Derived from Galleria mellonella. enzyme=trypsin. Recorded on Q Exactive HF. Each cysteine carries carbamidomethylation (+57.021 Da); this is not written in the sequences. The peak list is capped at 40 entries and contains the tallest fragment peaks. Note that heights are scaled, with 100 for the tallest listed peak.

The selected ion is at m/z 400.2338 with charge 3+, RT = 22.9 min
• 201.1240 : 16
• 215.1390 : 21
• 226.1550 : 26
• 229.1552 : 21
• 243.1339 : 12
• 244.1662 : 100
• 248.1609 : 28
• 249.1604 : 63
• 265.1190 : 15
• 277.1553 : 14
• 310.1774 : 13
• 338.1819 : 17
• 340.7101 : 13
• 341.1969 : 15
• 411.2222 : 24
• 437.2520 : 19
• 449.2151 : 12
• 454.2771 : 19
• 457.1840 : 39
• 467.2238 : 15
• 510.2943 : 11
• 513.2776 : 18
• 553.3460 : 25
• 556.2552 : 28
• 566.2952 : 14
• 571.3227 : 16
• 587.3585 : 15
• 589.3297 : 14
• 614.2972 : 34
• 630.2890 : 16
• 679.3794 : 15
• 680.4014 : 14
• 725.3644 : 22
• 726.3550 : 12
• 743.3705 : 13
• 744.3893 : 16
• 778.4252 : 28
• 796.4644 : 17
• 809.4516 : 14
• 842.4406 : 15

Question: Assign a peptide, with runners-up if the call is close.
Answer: IYLEHSIVPK
Est. probability: 99%
Also possible: none

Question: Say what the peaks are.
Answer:
mz,ion
226.1550,y2-H2O
244.1662,y2
249.1604,a2
277.1553,b2
338.1819,internal HSI
340.7101,y6 2+
437.2520,internal HSIV
467.2238,internal LEHS
680.4014,y6
725.3644,b6-H2O
743.3705,b6
809.4516,y7

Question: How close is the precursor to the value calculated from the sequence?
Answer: The computed m/z is 400.2325; the error is therefore +3.2 ppm.

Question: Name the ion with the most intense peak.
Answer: The signal at m/z 244.1662 is annotated y2: the last 2 residues (PK), charge 1+.

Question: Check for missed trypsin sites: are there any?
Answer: No site was missed.